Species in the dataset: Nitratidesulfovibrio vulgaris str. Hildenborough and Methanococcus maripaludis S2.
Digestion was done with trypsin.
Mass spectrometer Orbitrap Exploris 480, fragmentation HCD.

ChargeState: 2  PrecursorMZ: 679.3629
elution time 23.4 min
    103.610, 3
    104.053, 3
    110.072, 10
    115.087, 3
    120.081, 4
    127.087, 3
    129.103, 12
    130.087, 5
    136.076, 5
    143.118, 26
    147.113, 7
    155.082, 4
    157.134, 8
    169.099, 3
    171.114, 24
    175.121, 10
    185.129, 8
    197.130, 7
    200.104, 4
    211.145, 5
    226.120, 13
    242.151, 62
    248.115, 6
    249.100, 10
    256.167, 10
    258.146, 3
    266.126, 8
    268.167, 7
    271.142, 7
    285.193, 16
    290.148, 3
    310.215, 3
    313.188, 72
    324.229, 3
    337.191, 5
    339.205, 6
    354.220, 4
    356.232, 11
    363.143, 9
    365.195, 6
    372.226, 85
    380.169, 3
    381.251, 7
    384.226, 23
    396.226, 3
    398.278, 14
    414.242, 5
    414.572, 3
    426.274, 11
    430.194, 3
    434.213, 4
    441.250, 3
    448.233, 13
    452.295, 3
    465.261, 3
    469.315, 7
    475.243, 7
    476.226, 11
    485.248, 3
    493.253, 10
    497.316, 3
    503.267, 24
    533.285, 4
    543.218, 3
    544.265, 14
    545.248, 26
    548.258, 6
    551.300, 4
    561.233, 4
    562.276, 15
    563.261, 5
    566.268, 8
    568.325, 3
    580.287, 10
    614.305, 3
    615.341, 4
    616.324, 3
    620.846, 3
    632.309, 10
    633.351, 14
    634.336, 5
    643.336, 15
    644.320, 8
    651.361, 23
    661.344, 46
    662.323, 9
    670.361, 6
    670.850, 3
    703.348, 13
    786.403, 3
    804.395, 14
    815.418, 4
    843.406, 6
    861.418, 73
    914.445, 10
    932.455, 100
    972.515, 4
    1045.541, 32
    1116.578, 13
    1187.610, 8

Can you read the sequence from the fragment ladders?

The 2+ precursor ion, m/z 679.3629, has neutral mass 1356.711 Da.

y ladder, read from the C-terminal end, beginning with water plus a proton (19.018):
y1 147.113: +128.095 = K
y3 372.226: +225.113 = tentatively P + Q, order unknown
y4 503.267: +131.041 = M
y5 632.309: +129.042 = E
y6 703.348: +71.039 = A
y7 804.395: +101.047 = T
y8 861.418: +57.023 = G
y9 932.455: +71.037 = A
y10 1045.541: +113.086 = L/I
y11 1116.578: +71.037 = A
y12 1187.610: +71.032 = A
Whole peptide (MH+) minus the last y ion: 170.11 = tentatively A + V, or G + L/I, order unknown

The b ladder begins at 1.007 (a proton) and is read from the N-terminus:
b2 171.114: +170.107 = tentatively A + V, or G + L/I, order unknown
b3 242.151: +71.037 = A
b4 313.188: +71.037 = A
b5 426.274: +113.086 = L/I
b6 497.316: +71.042 = A

That gives <170.107>AALAGTAEM<225.113>K; these steps do not settle the rest. L is written for L/I.

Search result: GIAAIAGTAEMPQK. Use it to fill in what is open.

GI weighs 170.106, for the gap of 170.107.
PQ weighs 225.111, for the gap of 225.113.
The whole peptide comes to 1356.707 Da, against 1356.711 measured.

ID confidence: 99%
Labelled peaks: 147.11 [y1], 372.23 [y3], 503.27 [y4], 632.31 [y5], 703.35 [y6], 804.40 [y7], 861.42 [y8], 932.46 [y9], 1045.54 [y10], 1116.58 [y11], 1187.61 [y12], 171.11 [b2], 242.15 [b3], 313.19 [b4], 426.27 [b5], 497.32 [b6], 129.10 [y1-18], 130.09 [y1-17], 258.15 [y2-17], 614.31 [y5-18], 843.41 [y8-18], 914.45 [y9-18], 143.12 [a2], 285.19 [a4], 398.28 [a5], 469.32 [a6], 670.36 [prec-18^2], 670.85 [prec-17^2], 157.13 [IA-28 internal], 185.13 [IA internal], 226.12 [PQ internal], 256.17 [IAA internal], 104.05 [immonium M]